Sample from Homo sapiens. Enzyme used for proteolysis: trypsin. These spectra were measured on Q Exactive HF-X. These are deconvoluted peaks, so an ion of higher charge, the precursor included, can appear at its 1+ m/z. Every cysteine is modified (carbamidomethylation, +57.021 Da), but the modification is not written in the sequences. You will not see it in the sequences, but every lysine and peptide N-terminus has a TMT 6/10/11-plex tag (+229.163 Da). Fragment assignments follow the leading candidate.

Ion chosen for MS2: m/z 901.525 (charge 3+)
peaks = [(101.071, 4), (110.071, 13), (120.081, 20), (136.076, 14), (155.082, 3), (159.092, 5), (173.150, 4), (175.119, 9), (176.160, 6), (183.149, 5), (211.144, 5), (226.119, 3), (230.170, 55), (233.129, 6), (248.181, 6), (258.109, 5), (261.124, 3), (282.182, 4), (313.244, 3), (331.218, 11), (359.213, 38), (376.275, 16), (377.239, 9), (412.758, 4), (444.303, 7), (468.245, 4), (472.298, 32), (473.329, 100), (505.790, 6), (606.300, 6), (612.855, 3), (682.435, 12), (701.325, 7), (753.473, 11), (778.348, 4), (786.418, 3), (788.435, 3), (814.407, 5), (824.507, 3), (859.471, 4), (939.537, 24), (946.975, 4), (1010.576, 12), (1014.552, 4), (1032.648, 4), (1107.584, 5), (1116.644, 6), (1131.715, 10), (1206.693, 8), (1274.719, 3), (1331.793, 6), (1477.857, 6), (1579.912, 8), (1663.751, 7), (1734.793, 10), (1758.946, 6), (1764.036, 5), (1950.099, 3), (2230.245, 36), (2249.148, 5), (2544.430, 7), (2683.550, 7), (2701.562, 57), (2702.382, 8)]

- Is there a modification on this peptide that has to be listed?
  No, none to report.

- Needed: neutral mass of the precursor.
  It is 2701.553 Da, since (m/z − 1.00728) × 3 gives that value.

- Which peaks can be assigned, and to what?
  - y1 +K, 376.28
- y2 +P, 473.33
- y5 +SKD, 1032.65
- y6 +V, 1131.72
- y8 +AE, 1331.79
- y10 +TF, 1579.91
- y12 +AL, 1764.04
- y14 +AD, 1950.10
- b1 +E, 359.21
- b2 +L, 472.30
- b4 +PL, 682.44
- b5 +A, 753.47
- b6 +A, 824.51
- b7 +D, 939.54
- b8 +A, 1010.58
- b17, 2230.25
- b10-H2O, 1206.69
- a1, 331.22
- a2, 444.30
- internal-LP-CO, 183.15
- internal-LP, 211.14
- internal-AAD, 258.11
- internal-PLA, 282.18
- internal-PLAAD, 468.25
- F immonium, 120.08
- cleaved tag, 230.17

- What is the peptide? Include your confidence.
  1) ELPLAADALTFAEVSKDPK 99%

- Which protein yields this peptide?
  Plakophilin-3 (PKP3, Q9Y446), residues 579 to 597.

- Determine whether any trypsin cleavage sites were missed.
  1: after K16.

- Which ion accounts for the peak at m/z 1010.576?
  You are looking at b8 at m/z 1010.576, which corresponds to the first 8 residues (ELPLAADA), charge 1+.